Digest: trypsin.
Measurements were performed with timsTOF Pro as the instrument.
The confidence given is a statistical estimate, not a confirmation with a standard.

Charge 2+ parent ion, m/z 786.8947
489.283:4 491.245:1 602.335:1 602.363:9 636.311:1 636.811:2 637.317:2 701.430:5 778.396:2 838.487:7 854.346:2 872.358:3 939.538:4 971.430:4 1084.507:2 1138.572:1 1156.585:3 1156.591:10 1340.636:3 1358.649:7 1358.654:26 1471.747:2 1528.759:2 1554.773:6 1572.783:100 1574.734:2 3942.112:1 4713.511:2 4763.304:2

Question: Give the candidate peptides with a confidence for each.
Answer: TISDGC[+57.0215]THVLQVSR
ID confidence: 0.99

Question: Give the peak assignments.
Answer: {"489.283": "y4", "602.363": "y5", "636.311": "y11++", "701.430": "y6", "838.487": "y7", "854.346": "b8-H2O", "872.358": "b8", "939.538": "y8", "971.430": "b9", "1084.507": "b10", "1138.572": "y10-H2O", "1156.591": "y10", "1340.636": "y12-H2O", "1358.649": "y12", "1471.747": "y13", "1572.783": "parent"}

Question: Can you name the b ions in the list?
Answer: b8, b9 and b10.

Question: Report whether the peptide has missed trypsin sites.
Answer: No site was missed.

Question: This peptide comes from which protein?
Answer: Uncharacterized protein (EDS130_LOCUS24124, A0A814UUX1, Adineta ricciae), residues 1891 to 1904 (other genes whose proteins hold it: 2).

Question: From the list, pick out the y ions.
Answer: y4, y5, y6, y7, y8, y10, y11, y12 and y13.